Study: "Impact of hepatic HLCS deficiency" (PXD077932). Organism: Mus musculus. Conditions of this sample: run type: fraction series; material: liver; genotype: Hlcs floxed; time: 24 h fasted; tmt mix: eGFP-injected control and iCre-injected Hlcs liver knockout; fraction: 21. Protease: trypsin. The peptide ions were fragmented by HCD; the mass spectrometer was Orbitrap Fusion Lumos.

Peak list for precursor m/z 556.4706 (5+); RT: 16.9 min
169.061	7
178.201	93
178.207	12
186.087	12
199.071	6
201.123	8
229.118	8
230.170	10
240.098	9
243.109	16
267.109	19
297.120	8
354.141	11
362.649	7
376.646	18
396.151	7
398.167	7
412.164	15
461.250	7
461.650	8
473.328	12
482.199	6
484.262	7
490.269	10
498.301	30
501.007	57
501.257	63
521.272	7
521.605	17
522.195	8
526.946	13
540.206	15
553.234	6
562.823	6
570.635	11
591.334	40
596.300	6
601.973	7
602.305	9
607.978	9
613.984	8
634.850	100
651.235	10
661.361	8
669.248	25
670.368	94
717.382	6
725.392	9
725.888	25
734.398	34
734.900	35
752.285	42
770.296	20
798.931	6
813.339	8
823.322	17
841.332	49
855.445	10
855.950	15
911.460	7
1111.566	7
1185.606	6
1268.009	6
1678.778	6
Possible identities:
* HEEGSETAVEGGQQASGEHQTRPK[TMT6plex] | confident, 99%
Molecular formula: C110[13C]4H181N36[15N]O44
Explained intensity: 63%
Bond coverage: 14 of 23
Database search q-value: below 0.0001
Protein's organism: Mus musculus
Measured neutral mass: 2777.317 Da
Residues whose order the peaks leave open: H1-E2, G4-S5, V9-E10, G11-Q13, H19-R22, P23-K24
What each peak is: 186.087 internal-GQ, 201.123 internal-VE-CO, 229.118 internal-VE, 230.170 cleaved tag, 243.109 internal-GGQ, 267.109 b2, 376.646 b7-H2O++, 396.151 b3, 412.164 b8-H2O++, 473.328 y2, 498.301 y6++, 522.195 b5-H2O, 540.206 b5, 562.823 y7++, 570.635 y14+++, 591.334 y8++, 634.850 y9++, 651.235 b6-H2O, 661.361 y10-H2O++, 669.248 b6, 670.368 y10++, 725.392 y11-H2O++, 725.888 y11-NH3++, 734.398 y11++, 734.900 y11++ 13C, 752.285 b7-H2O, 770.296 b7, 813.339 a8, 823.322 b8-H2O, 841.332 b8, 855.445 y14++, 855.950 y14++ 13C, 911.460 y15-NH3++